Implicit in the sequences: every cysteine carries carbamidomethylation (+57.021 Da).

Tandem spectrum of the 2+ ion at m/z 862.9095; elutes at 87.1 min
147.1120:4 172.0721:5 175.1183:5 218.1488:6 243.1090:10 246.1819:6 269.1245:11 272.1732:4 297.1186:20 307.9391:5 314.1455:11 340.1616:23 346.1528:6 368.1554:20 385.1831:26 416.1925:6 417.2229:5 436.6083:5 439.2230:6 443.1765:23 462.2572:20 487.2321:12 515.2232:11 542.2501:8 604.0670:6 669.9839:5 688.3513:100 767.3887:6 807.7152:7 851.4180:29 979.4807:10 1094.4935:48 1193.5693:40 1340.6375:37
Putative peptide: AAGNAFVDQYPETDVK
Certainty: 0.99
Mods: none
Formula: C76H113N19O27
Calculated monoisotopic mass: 1723.8053 Da
Share of listed intensity explained: 78%
Cleavages seen: 10 of 15
Residues the ladder does not order: A1-N4, P11-E12, T13-D14
Labelled peaks: {"147.11": "y1", "246.18": "y2", "462.26": "y4", "688.35": "y6", "851.42": "y7", "979.48": "y8", "1094.49": "y9", "1193.57": "y10", "1340.64": "y11", "314.15": "b4", "385.18": "b5", "297.12": "b4-NH3", "368.16": "b5-NH3", "515.22": "b6-NH3", "172.07": "int(GN)", "243.11": "int(AGN)", "443.18": "int(PETD)", "542.25": "int(PETDV)"}

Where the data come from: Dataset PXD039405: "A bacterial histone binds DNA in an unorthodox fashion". Conditions of this sample: organism: Bdellovibrio bacteriovorus; material: cells; extract: whole cell extract; method: Q Exactive, HCD, 120 min gradient. Protease for the digest: trypsin. Dissociation method: HCD.